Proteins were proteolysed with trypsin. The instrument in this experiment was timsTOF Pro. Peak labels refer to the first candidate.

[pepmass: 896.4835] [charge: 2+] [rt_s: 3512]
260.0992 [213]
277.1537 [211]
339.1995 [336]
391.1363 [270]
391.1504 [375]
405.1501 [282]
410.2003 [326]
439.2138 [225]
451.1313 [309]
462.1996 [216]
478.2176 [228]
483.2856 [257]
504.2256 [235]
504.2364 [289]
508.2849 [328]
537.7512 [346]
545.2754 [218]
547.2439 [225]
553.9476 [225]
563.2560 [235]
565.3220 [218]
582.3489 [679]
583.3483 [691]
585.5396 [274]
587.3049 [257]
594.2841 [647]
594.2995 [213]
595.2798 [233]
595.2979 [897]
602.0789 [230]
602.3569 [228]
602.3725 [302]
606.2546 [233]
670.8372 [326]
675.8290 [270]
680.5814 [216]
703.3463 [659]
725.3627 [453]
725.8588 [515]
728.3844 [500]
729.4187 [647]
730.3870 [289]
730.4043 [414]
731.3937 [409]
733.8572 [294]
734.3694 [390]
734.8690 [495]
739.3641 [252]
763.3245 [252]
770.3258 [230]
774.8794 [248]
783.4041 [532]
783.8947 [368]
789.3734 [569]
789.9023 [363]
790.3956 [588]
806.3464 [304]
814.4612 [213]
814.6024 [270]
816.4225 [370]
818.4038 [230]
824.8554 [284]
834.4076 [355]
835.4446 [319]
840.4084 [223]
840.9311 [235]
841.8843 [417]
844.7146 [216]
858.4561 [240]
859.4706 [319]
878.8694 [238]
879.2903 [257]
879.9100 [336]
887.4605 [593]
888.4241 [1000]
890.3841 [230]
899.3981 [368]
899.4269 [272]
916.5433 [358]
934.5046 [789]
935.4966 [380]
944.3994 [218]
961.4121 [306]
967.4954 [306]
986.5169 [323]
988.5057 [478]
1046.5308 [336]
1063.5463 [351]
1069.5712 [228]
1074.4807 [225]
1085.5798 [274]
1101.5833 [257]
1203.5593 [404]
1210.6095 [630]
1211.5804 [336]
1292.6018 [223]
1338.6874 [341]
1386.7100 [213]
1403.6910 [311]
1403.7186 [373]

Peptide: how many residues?
Residue count: 14.

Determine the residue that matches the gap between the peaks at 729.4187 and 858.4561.
For a gap of 129.0374, the match is glutamate (E), with residue mass 129.0426.

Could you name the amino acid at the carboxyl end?
That is arginine (R).

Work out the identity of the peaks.
565.3220: b5-NH3 | 582.3489: b5 | 594.2995: y4 | 725.3627: y11-NH3(2+) | 725.8588: y11-NH3(2+) isotope | 729.4187: b6 | 733.8572: y11(2+) | 774.8794: y12-NH3(2+) | 783.4041: y12(2+) | 818.4038: y6-NH3 | 835.4446: y6 | 858.4561: b7 | 934.5046: y7 | 1046.5308: y8-NH3 | 1063.5463: y8 | 1085.5798: b9 | 1210.6095: y9 | 1338.6874: y10

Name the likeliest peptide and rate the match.
ILVQQFEVQLQQYR
P(correct): 99%

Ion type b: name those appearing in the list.
b5, b6, b7 and b9.

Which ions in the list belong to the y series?
y4, y6, y7, y8, y9, y10, y11 and y12.

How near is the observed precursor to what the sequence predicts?
Calc. m/z 896.4912, error -8.6 ppm.